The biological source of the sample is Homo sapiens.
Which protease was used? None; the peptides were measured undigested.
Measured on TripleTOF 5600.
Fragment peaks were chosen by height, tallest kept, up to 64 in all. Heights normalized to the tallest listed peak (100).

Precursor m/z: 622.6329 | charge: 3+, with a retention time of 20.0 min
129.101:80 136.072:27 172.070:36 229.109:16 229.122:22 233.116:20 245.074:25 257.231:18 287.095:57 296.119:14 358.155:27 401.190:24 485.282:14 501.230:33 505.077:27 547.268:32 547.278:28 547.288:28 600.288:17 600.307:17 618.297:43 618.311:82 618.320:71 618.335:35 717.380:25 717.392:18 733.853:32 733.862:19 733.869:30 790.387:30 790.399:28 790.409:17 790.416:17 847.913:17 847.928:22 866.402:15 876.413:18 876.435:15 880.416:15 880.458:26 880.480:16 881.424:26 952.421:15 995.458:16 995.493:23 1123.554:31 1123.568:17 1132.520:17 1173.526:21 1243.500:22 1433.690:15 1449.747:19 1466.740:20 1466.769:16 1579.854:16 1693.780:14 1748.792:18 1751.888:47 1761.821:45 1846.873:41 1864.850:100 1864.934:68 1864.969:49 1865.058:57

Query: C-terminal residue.
Valine, written V.

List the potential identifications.
  NGDLDEVKDYVAKGEDV 99%

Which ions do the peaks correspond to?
[(172.07, "b2"), (233.12, "y2"), (287.10, "b3"), (547.27, "y5"), (600.31, "y6-H2O"), (618.31, "y6"), (717.38, "y7"), (733.85, "y13^2"), (790.40, "y14^2"), (847.91, "y15^2"), (866.40, "b16-NH3^2"), (876.41, "y16^2"), (880.46, "y8"), (995.46, "y9"), (1123.57, "y10"), (1132.52, "b10-NH3"), (1466.74, "y13"), (1748.79, "b16"), (1751.89, "y16")]

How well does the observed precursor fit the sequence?
The m/z should be 622.6303 in theory, so the error is +4.2 ppm.

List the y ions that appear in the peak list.
y2, y5, y6, y7, y8, y9, y10, y13, y14, y15 and y16.

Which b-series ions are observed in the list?
b2, b3 and b16.